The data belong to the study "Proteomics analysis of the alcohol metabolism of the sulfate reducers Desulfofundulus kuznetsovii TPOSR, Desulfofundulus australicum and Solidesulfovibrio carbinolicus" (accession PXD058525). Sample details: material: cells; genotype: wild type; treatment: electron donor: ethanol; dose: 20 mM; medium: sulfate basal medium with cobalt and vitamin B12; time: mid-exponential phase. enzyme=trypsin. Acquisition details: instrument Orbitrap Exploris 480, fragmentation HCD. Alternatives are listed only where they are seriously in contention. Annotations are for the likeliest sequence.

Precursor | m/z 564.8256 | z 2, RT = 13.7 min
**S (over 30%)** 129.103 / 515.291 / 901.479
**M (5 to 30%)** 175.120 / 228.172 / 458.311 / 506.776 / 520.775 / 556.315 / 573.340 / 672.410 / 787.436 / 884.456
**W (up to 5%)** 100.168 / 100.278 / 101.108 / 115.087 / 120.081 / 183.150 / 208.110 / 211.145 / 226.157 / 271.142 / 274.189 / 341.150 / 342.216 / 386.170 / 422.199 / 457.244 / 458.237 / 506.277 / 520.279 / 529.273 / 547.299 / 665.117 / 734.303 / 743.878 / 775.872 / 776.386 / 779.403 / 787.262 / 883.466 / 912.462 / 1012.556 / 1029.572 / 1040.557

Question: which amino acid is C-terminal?
Arginine (R).

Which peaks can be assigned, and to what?
175.120 is y1+, 274.189 is y2+, 458.311 is y4+, 573.340 is y5+, 672.410 is y6+, 787.436 is y7+, 901.479 is y8+, 1029.572 is y9+, 515.291 is y9++, 228.172 is b2+, 342.216 is b3+, 457.244 is b4+, 556.315 is b5+, 883.466 is y8-H2O+, 884.456 is y8-NH3+, 1012.556 is y9-NH3+, 506.776 is y9-NH3++, 211.145 is b2-NH3+, 101.108 is immonium K

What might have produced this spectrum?
VKNDVDALVR
Posterior probability: 99%
Other candidates: none in contention